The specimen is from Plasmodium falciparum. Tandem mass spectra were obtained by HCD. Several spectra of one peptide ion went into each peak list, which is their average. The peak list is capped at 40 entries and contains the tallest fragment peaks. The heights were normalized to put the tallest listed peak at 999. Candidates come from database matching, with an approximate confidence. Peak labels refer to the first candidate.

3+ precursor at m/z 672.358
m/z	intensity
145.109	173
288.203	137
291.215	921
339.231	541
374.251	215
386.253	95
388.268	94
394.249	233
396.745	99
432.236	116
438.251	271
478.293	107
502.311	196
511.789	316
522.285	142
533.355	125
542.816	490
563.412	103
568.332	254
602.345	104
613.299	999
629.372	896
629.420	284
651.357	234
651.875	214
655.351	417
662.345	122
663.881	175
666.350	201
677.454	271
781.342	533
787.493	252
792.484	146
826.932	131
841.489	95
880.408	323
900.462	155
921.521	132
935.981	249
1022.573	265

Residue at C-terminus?
Lysine, written K.

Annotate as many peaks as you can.
145.109 = cleaved tag; 291.215 = y1; 339.231 = y3++; 396.745 = y4++; 511.789 = y6++; 563.412 = y2; 568.332 = y7++; 666.350 = precursor-H2O+++; 677.454 = y3; 781.342 = b6; 792.484 = y4; 826.932 = y12++; 880.408 = b7; 900.462 = y13++; 921.521 = y5; 1022.573 = y6

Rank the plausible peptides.
1) [iTRAQ4plex]-AFC[Carbamidomethyl]SGNVITEDNK[iTRAQ4plex]K[iTRAQ4plex], probability 99%